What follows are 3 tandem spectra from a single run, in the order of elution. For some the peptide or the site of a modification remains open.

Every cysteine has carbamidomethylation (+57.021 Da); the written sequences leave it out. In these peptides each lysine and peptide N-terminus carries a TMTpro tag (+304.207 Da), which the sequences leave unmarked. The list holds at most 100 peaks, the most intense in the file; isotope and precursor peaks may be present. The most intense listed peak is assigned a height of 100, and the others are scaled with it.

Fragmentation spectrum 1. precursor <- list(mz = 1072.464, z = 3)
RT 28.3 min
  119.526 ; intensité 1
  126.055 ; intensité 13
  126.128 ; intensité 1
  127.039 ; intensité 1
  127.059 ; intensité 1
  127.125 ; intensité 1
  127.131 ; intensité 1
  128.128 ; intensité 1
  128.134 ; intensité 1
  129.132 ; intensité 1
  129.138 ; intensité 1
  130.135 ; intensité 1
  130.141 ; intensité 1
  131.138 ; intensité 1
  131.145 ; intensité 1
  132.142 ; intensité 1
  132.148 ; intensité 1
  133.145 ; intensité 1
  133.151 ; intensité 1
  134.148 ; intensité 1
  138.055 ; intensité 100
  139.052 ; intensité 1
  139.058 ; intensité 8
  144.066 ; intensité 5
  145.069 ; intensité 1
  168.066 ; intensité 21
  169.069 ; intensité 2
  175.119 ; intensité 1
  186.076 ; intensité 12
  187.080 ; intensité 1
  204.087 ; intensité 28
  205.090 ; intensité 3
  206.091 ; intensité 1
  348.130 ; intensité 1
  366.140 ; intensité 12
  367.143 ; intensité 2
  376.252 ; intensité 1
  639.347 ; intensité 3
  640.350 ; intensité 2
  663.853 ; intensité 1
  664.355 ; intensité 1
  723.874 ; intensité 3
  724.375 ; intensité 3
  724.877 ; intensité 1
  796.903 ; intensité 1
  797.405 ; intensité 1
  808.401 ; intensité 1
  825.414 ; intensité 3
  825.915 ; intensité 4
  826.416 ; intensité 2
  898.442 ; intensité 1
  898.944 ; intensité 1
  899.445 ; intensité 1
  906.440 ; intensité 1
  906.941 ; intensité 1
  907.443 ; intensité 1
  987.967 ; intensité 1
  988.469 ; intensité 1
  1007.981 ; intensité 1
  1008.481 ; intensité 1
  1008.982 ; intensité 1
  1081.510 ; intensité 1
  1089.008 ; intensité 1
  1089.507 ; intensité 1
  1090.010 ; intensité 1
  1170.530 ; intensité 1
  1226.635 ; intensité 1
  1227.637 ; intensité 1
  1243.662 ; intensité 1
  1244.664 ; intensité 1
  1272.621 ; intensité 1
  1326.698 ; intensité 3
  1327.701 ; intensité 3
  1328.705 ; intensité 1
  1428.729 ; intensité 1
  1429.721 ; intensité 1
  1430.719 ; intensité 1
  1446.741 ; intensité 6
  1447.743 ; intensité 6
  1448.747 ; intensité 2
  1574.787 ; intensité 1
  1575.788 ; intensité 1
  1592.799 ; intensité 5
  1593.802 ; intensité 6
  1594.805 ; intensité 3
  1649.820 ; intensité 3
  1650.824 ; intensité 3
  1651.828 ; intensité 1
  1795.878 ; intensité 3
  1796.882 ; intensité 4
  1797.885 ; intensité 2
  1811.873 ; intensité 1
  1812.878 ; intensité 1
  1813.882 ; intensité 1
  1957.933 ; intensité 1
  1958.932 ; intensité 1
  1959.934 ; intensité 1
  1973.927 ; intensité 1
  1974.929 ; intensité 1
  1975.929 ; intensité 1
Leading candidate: unknown

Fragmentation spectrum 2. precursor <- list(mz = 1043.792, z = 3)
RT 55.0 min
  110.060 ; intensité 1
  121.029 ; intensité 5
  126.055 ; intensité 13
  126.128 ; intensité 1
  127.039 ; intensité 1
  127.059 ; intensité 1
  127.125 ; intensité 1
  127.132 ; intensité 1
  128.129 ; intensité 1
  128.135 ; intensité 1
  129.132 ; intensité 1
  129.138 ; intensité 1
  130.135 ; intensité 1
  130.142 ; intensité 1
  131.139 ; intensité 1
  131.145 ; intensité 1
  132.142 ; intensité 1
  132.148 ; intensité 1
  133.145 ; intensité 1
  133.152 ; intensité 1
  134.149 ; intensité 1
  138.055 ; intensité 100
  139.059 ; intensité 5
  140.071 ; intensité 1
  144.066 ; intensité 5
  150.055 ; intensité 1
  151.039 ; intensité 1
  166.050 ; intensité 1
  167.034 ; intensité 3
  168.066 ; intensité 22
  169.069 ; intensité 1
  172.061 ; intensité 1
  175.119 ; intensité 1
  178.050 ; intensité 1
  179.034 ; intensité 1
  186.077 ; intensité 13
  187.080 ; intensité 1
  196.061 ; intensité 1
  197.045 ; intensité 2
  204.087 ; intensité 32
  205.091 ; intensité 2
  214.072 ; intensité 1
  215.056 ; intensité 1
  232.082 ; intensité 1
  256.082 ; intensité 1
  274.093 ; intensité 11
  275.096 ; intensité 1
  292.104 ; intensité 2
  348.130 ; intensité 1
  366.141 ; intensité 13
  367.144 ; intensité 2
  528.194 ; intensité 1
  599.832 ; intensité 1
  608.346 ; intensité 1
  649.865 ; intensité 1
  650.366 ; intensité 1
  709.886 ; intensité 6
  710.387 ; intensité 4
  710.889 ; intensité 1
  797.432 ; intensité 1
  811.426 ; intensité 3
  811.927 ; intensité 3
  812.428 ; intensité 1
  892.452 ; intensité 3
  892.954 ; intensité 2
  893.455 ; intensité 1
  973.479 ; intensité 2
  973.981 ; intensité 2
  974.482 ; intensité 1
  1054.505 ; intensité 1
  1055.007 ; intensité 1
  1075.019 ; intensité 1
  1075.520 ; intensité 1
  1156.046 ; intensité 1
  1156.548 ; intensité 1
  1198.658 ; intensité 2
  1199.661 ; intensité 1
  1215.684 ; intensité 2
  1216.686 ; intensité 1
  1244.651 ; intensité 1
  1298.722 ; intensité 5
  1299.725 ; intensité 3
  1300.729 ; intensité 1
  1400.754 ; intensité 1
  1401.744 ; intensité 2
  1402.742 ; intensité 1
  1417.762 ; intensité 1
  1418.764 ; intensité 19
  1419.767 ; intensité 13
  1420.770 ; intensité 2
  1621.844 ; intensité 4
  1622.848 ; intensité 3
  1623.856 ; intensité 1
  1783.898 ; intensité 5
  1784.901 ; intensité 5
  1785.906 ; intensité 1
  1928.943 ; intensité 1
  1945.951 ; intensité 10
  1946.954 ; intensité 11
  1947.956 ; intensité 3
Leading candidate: unknown

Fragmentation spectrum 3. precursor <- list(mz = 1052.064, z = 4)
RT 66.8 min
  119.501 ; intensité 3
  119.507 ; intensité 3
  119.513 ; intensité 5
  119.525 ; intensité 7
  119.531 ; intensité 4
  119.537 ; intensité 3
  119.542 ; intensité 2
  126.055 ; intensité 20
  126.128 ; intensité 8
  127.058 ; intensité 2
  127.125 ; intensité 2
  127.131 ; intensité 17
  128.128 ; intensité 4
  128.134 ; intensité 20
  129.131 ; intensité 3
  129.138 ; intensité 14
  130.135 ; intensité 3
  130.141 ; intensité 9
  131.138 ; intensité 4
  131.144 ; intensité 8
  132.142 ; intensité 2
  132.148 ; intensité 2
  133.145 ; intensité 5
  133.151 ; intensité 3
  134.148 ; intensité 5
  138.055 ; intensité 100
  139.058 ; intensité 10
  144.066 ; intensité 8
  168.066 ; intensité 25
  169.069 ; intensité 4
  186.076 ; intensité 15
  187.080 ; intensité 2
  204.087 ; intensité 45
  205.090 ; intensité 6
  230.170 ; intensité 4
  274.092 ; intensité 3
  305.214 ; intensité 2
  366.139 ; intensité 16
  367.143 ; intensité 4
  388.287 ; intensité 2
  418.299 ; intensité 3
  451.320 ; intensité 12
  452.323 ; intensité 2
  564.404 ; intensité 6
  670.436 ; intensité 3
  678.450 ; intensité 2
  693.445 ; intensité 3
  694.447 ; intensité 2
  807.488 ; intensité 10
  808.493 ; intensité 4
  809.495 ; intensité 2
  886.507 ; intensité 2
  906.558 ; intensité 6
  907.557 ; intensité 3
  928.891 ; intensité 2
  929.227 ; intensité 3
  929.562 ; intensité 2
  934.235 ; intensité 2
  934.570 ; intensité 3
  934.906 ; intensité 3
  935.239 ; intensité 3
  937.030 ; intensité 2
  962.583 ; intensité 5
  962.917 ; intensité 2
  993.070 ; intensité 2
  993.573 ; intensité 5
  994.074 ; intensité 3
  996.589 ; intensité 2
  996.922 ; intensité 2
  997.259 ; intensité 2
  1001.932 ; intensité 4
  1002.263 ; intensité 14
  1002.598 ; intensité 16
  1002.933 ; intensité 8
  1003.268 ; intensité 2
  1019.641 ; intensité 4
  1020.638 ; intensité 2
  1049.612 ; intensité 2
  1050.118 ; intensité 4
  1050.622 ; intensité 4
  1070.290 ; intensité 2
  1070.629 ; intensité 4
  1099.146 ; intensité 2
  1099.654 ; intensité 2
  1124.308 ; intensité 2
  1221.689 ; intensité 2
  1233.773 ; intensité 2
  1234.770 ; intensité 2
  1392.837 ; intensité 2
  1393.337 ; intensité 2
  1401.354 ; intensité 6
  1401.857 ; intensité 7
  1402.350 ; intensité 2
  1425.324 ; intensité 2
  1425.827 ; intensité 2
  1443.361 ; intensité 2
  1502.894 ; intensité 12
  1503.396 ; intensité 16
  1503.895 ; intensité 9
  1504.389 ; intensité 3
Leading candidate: IFLKEVN[Glycan:HexNAc3Hex4Fuc1]DTLLVNELK via the M+1 peak
P(correct): 90%
Explained intensity: 72%
Peak labels:
reporter ion: 126.128
reporter ion: 127.125
reporter ion: 127.131
reporter ion: 128.128
reporter ion: 128.134
reporter ion: 129.131
reporter ion: 129.138
reporter ion: 130.135
reporter ion: 130.141
reporter ion: 131.138
reporter ion: 131.144
reporter ion: 132.142
reporter ion: 132.148
reporter ion: 133.145
reporter ion: 133.151
reporter ion: 134.148
HexNAc fragment: 138.055
HexNAc fragment M+1: 139.058
HexNAc fragment: 144.066
HexNAc-2H2O: 168.066
HexNAc-2H2O M+1: 169.069
HexNAc-H2O: 186.076
HexNAc-H2O M+1: 187.080
HexNAc: 204.087
HexNAc M+1: 205.090
cleaved tag: 305.214
HexHexNAc: 366.139
HexHexNAc M+1: 367.143
b1: 418.299
y1: 451.320
y1 M+1: 452.323
y2: 564.404
b3: 678.450
y3: 693.445
y3 M+1: 694.447
y4: 807.488
y4 M+1: 808.493
y4 M+2: 809.495
y5: 906.558
y5 M+1: 907.557
Y0+++: 934.235
Y0+++ M+1: 934.570
Y0+++ M+2: 934.906
Y0+++ M+3: 935.239
Y1+++: 1001.932
Y1+++ M+1: 1002.263
Y1+++ M+2: 1002.598
Y1+++ M+3: 1002.933
y6: 1019.641
y6 M+1: 1020.638
y8: 1233.773
y8 M+1: 1234.770

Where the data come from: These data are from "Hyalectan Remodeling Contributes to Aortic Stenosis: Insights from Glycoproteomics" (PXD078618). Taxon: Homo sapiens. Guanidine HCl extracts of valve leaflets; reduction, alkylation, trypsin/LysC digestion, C18 cleanup, TMTpro 16plex labelling, HILIC-Z glycopeptide enrichment into 16 fractions; nanoLC C18 on Orbitrap Ascend with HCD-alt-EThcD. Sample conditions: material: aortic valve leaflet; extract: guanidine HCl extract, glycopeptide enriched (HILIC-Z); multiplexed groups: control valve, noncalcified and calcified regions of diseased valve, pooled reference. The proteins were cleaved with trypsin. MS/MS on Orbitrap Ascend, fragmentation by HCD.